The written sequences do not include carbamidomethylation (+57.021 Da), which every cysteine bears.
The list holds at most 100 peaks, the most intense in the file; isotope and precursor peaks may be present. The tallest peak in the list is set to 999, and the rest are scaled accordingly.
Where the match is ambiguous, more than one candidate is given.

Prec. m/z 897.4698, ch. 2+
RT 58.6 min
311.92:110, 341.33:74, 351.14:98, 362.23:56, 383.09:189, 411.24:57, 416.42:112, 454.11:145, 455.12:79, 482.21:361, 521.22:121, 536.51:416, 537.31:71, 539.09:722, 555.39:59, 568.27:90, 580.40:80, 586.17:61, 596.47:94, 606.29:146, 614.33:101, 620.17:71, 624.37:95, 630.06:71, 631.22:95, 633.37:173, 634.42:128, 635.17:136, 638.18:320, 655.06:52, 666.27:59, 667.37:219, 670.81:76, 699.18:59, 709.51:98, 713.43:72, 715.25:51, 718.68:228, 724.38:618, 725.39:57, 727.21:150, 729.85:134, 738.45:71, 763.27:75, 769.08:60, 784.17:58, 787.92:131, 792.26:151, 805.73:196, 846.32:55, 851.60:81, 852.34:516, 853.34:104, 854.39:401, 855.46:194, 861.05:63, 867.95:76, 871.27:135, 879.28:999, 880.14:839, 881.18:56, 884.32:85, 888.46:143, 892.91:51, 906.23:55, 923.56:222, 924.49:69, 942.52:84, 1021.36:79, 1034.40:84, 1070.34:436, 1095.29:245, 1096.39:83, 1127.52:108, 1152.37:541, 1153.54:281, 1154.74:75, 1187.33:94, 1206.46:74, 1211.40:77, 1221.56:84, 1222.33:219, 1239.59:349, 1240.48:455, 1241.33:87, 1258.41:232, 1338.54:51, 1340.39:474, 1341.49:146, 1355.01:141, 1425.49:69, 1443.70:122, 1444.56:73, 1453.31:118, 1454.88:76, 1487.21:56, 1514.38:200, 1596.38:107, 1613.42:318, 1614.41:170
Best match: AIGVLTSGGDAQGMNAAVR(+6.02)
Match probability: 99%
PTMs: a heavy SILAC label on R19 | Chemical formula: C67[13C]6H126N24O26S | Precursor error: +3.0 ppm | Share of listed intensity explained: 43% | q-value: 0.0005
Interpreted peaks: y3 +AVR(+6.02) 351.14; y6 +MNA 667.37; y7 +G 724.38; y8 +Q 852.34; y11 +GDA 1095.29; y12 +G 1152.37; y13 +S 1239.59; y13(2+) 620.17; y14 +T 1340.39; y14(2+) 670.81; y15 +L 1453.31; y15(2+) 727.21; b5 454.11; b8 +TSG 699.18; b10 +GD 871.27; b12 +AQ 1070.34; b13 +G 1127.52; b14 +M 1258.41; b16 +NA 1443.70; b17 +A 1514.38; b18 +V 1613.42; y9-NH3 906.23; y10-NH3 1021.36; y13-NH3 1222.33; b7-H2O 624.37; b14-H2O 1240.48; b16-H2O 1425.49; a7 614.33; prec-H2O(2+) 888.46; y7 M+1 725.39; y11 M+1 1096.39; y12 M+1 1153.54; b14-H2O M+1 1241.33; y14 M+1 1341.49; b16 M+1 1444.56; b18 M+1 1614.41

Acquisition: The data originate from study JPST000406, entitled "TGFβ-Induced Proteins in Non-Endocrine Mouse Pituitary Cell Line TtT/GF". Sample: Mus musculus. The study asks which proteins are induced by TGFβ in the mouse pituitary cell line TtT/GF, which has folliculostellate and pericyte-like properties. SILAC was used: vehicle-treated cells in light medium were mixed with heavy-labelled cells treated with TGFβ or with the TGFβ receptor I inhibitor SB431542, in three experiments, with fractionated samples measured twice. Recorded for this sample: strain: TtT/GF; material: cultured cells; silac mix: vehicle (light) and SB431542 TGFβ receptor I inhibitor (heavy); fraction: fraction 7. Proteins were cut into peptides with trypsin. The measurements were made on LTQ Orbitrap. Fragment m/z values are accurate only to about 0.5.